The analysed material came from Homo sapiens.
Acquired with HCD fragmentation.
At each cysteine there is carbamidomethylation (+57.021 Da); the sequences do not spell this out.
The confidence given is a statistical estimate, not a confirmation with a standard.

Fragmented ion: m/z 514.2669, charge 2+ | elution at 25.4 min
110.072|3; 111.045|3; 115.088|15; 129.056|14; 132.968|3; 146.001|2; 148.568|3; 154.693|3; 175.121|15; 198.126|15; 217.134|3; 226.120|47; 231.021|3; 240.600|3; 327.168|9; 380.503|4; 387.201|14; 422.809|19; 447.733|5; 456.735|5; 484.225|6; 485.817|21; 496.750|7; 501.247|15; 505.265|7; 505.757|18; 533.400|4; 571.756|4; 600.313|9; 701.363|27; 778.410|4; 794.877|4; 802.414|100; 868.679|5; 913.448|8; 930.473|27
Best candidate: PQTTVNPDR (confidence 0.99)
Modified residues: none
Mass error: +9.6 ppm
Intensity explained: 71%
Bond coverage: 7 of 8
Protein match: RNA-binding protein Nova-1 (NOVA1, P51513)
Position in protein: 138-146
Fragment matches:
y_7+ 802.414
b_2+ 226.120
y_6+ 701.363
y_8+ 930.473
precursor-NH3++ 505.757
y_1+ 175.121
y_4+ 501.247
a_2+ 198.126
y_3+ 387.201
b_3+ 327.168
y_5+ 600.313
y_8-NH3+ 913.448
precursor-H2O++ 505.265
y_4-NH3+ 484.225
y_8-H2O++ 456.735